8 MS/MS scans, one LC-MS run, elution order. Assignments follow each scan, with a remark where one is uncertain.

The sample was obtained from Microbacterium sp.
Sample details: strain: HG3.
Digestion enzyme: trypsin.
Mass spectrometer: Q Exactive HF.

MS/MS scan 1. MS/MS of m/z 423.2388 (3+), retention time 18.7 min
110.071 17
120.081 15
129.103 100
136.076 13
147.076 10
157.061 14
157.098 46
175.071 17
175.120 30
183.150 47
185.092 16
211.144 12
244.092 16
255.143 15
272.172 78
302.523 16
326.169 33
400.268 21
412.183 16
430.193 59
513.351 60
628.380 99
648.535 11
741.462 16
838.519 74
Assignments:
175.12,y1 +R
272.17,y2 +P
400.27,y3 +K
513.35,y4 +I
628.38,y5 +D
741.46,y6 +I
838.52,y7 +P
185.09,b2 +PS
430.19,b5 +SSA
255.14,y2-NH3
412.18,b5-H2O
157.10,a2
147.08,internal-SS-CO
157.06,internal-SS-H2O
175.07,internal-SS
183.15,internal-PI-CO
211.14,internal-PI
326.17,internal-PID
Top candidate: PSSSAPIDIKPR
Certainty: 99%
Runners-up: -
Modifications: none
Calculated mass: 1266.6932 Da
Precursor error: +1.1 ppm
Termini: one end was not made by the enzyme

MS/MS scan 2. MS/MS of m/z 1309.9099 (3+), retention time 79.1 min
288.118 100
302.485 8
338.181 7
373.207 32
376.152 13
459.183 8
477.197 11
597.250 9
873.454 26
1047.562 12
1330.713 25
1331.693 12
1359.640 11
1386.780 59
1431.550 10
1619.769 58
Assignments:
338.18,y2 +YR
873.45,y7
1359.64,y11
1619.77,y13 +PY
288.12,b3 +TEG
477.20,internal-PDYT
597.25,internal-PPTDAD
Top candidate: TEGLPDYTPPTDADSM(+15.99)GGGESNVPYWGQDGVHEIYR selected as M+1
Certainty: 55%
Runners-up: other (45%)

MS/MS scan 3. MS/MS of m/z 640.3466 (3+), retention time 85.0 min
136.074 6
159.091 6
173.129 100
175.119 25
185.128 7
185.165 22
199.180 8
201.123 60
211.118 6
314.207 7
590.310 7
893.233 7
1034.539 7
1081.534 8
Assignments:
175.12,y1 +R
590.31,y6
1034.54,y10
201.12,b2 +SL
314.21,b3 +L
173.13,a2
185.13,internal-AI
136.07,Imm-Y
Top candidate: SLLLDDARPYAIAAAAMR selected as M+1
Certainty: 90%
Runners-up: -
Modifications: none
Calculated mass: 1917.0142 Da

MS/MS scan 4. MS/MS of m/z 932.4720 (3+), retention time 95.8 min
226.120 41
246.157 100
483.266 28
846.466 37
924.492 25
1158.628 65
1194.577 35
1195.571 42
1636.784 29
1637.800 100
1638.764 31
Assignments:
246.16,y2 +AR
846.47,y8
1194.58,b10
1636.78,b14
226.12,internal-PQ
1195.57,b10 isotope
1637.80,b14 isotope
Top candidate: FGTLFDREVEIVDDPQSTALLSDAR selected as M+1
Certainty: 40%
Runners-up: FGTLFDREVEVVDEPQSTALLSDAR selected as M+1 (20%); other (40%)
Another sequence also explains some of the peaks.

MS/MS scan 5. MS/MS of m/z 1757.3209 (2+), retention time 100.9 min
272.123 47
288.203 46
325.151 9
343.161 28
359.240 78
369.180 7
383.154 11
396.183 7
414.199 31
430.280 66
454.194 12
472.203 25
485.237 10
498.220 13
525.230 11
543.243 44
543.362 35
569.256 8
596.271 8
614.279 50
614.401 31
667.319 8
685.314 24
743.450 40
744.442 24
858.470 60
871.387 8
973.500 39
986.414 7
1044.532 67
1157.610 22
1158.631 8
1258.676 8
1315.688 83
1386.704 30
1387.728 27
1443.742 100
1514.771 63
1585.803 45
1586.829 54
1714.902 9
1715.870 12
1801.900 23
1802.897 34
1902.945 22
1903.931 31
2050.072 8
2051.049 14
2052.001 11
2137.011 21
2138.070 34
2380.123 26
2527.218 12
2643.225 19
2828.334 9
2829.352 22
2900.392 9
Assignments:
288.20,y2 +LR
359.24,y3 +A
430.28,y4 +A
543.36,y5 +L
614.40,y6 +A
743.45,y7 +E
858.47,y8 +D
973.50,y9 +D
1044.53,y10 +A
1157.61,y11 +L
1258.68,y12 +T
1315.69,y13 +G
1386.70,y14 +A
1443.74,y15 +G
1514.77,y16 +A
1585.80,y17 +A
1801.90,y19 +SE
1902.95,y20 +T
2137.01,y22 +SF
272.12,b3 +AAE
343.16,b4 +A
472.20,b5 +E
543.24,b6 +A
614.28,b7 +A
685.31,b8 +A
871.39,b10 +GE
986.41,b11 +D
325.15,b4-H2O
454.19,b5-H2O
525.23,b6-H2O
596.27,b7-H2O
1802.90,y19 isotope
Top candidate: AAEAEAAAGEDFGGQSFTSEAAGAGTLADDEALAALR selected as M+2
Certainty: 90%
Runners-up: AAEAEAAAGEDFGGQ(+0.98)SFTSEAAGAGTLADDEALAALR selected as M+1 (10%)
The 1 Da shift has two readings: isotope or deamidation.
Modifications: none
Calculated mass: 3510.6023 Da

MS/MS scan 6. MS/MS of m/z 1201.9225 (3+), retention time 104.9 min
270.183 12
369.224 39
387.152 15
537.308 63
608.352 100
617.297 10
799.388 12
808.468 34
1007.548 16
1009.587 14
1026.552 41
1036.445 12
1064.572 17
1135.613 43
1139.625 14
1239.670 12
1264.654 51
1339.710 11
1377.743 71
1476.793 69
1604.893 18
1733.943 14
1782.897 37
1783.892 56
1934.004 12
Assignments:
369.22,y3 +PPR
537.31,y5 +PA
608.35,y6 +A
808.47,y8 +TV
1339.71,y13
1782.90,y18
387.15,internal-PSSD
1783.89,y18 isotope
Top candidate: TGIEGWFDEPTTGTITLPSSDGTTETVTVAPAPPR selected as M+2
Certainty: 60%
Runners-up: other (40%)

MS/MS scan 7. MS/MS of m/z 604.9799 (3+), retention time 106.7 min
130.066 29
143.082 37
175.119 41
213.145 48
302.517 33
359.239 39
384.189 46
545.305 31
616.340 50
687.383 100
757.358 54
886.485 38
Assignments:
175.12,y1 +R
359.24,y3 +IA
545.31,y5 +AD
616.34,y6 +A
687.38,y7 +A
886.49,y9 +AQ
384.19,b4
757.36,b7 +PFE
143.08,internal-AA
Top candidate: PTANPFEVAAQAAADIAR
Certainty: 90%
Runners-up: -
Modifications: none
Calculated mass: 1811.9166 Da
Precursor error: +0.7 ppm
Termini: one end was not made by the enzyme

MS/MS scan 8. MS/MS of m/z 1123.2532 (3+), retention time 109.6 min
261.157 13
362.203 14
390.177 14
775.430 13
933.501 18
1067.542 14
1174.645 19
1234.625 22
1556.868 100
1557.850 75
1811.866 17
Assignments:
261.16,y2 +NK
362.20,y3 +T
933.50,y9
1174.65,y11 +LQ
1556.87,y15
1234.63,b10
Top candidate: RQQTFLEM(+15.99)IASENFVPVSVLQSQGSVLTNK selected as M+1
Certainty: 40%
Runners-up: RQQTFLEM(+15.99)IASEN(+0.98)FVPVSVLQSQGSVLTNK (20%); other (40%)
The 1 Da shift has two readings: isotope or deamidation.